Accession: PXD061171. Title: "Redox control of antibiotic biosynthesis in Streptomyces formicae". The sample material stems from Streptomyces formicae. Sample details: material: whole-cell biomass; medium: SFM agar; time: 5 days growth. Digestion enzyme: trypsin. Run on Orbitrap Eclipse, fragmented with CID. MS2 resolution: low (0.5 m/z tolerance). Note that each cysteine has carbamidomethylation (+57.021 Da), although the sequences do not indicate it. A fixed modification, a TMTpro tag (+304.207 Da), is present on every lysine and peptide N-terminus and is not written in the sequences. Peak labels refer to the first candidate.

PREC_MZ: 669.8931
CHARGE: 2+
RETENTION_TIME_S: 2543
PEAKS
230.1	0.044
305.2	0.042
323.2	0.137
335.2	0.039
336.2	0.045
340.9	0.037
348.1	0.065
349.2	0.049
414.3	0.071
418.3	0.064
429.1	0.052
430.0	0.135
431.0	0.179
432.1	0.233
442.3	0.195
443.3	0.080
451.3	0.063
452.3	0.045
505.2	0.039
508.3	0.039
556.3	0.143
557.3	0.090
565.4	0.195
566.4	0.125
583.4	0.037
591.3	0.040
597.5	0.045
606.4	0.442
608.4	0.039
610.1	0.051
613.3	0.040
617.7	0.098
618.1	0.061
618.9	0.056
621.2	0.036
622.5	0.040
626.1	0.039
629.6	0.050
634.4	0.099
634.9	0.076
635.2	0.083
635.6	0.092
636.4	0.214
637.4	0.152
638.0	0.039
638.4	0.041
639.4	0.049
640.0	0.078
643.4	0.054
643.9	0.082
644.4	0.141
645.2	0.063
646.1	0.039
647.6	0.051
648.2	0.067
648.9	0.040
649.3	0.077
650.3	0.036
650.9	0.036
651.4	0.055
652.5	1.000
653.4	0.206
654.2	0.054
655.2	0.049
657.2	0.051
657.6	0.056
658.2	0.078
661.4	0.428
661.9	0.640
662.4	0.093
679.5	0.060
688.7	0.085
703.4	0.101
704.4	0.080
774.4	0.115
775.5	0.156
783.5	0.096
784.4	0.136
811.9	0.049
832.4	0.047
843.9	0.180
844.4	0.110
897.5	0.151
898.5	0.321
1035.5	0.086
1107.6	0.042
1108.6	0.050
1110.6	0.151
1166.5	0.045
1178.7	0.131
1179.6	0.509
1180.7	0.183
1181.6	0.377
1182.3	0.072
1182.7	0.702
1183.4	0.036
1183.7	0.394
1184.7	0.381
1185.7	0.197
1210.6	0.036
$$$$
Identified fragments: 451.3 -> y1 +K | 508.3 -> y2 +G | 565.4 -> y3 +G | 636.4 -> y4 +A | 783.5 -> y5 +F | 897.5 -> y6 +N | 442.3 -> b1 +H | 556.3 -> b2 +N | 703.4 -> b3 +F | 774.4 -> b4 +A | 414.3 -> a1 | 443.3 -> b1 isotope
Putative peptide: HNFAGGK, 0.90
Modifications: only the fixed ones
Molecular formula: C48[13C]14H97N13[15N]4O15
Calculated mass: 1337.7701 Da
Error: +1.1 ppm
Intensity explained: 12%
Protein match: Large ribosomal subunit protein uL3 (rplC, A0A291QEC9)